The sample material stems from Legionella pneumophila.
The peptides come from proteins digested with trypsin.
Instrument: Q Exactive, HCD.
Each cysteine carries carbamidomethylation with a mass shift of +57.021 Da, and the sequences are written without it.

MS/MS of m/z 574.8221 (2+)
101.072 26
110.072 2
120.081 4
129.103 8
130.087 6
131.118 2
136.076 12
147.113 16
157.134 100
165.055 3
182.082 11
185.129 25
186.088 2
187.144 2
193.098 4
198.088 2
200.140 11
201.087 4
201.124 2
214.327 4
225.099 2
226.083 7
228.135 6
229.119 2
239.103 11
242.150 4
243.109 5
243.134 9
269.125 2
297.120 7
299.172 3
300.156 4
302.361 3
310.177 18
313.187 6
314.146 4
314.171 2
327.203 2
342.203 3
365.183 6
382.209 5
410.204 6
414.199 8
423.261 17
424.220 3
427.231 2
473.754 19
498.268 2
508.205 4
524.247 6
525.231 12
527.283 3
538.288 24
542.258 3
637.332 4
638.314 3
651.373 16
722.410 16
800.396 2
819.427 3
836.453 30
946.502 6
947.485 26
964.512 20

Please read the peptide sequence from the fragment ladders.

The precursor at m/z 574.8221, charge 2+, has a neutral mass of 1147.630 Da.

From a start of water plus a proton (19.018), the y ions read from the C-terminal end:
y1 147.113: +128.095 = K
y2 310.177: +163.064 = Y
y3 423.261: +113.084 = L/I
y4 538.288: +115.027 = D
y5 651.373: +113.085 = L/I
y6 722.410: +71.037 = A
y7 836.453: +114.043 = N
y8 964.512: +128.059 = Q
Difference between MH+ and the last y ion: 184.12 = a mass that would fit A + L/I

With a proton (1.007) as the starting point, the b ladder from the N-terminus reads:
b2 185.129: +184.122 = a mass that would fit A + L/I
b3 313.187: +128.058 = Q
b4 427.231: +114.044 = N
b5 498.268: +71.037 = A

Result: {184.122}QNALDLYK, incomplete where a mass is shown. L = Leu or Ile.

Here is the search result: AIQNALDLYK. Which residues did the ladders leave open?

AI accounts for the 184.122 gap (calc. 184.121).
Calculated mass 1147.624 Da; observed 1147.630 Da.

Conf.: firm
Peak labels: 147.11 (y1), 310.18 (y2), 423.26 (y3), 538.29 (y4), 651.37 (y5), 722.41 (y6), 836.45 (y7), 964.51 (y8), 185.13 (b2), 313.19 (b3), 427.23 (b4), 498.27 (b5), 129.10 (y1-H2O), 130.09 (y1-NH3), 819.43 (y7-NH3), 946.50 (y8-H2O), 947.49 (y8-NH3), 473.75 (y8-H2O 2+), 410.20 (b4-NH3), 157.13 (a2), 186.09 (int. NA), 201.12 (int. LD-CO), 229.12 (int. LD), 242.15 (int. IQ), 243.11 (int. QN), 299.17 (int. NAL), 300.16 (int. ALD), 314.15 (int. QNA), 342.20 (int. LDL), 414.20 (int. NALD), 101.07 (immonium Q), 136.08 (immonium Y)